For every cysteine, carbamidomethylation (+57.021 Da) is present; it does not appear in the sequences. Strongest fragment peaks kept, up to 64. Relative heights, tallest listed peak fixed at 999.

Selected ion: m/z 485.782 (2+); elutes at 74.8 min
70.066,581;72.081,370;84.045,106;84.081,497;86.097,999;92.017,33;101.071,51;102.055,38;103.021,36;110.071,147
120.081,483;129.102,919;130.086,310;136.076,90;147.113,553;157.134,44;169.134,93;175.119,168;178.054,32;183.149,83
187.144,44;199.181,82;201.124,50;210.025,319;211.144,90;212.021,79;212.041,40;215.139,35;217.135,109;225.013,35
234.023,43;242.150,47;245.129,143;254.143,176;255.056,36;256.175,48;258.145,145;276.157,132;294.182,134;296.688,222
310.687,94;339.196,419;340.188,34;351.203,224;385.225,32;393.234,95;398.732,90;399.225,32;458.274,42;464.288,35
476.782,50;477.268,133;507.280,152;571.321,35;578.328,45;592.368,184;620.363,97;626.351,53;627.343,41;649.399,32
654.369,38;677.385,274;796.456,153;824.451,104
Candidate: RVHNIGFK, confident, 99%
Mods: none | Formula: C44H71N15O10 | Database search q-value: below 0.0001 | Taxon: Drosophila melanogaster | Precursor neutral mass: 969.549 Da
Ion assignments: 147.113 is y_1 | 294.182 is y_2 | 351.203 is y_3 | 464.288 is y_4 | 578.328 is y_5 | 256.175 is b_2 | 393.234 is b_3 | 507.280 is b_4 | 254.143 is b_4++ | 620.363 is b_5 | 310.687 is b_5++ | 677.385 is b_6 | 339.196 is b_6++ | 824.451 is b_7 | 129.102 is y_1-H2O | 130.086 is y_1-NH3 | 592.368 is a_5 | 796.456 is a_7 | 476.782 is parent-H2O++ | 477.268 is parent-NH3++ | 72.081 is V immonium | 84.081 is K-NH3 immonium | 86.097 is L/I immonium | 110.071 is H immonium | 120.081 is F immonium

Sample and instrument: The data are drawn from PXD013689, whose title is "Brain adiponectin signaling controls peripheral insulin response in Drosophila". Species of origin: Drosophila melanogaster. The sample: material: whole larvae lysate; extract: anti-Myc immunoprecipitation. The peptides result from digestion with trypsin. Spectra were acquired on Q Exactive.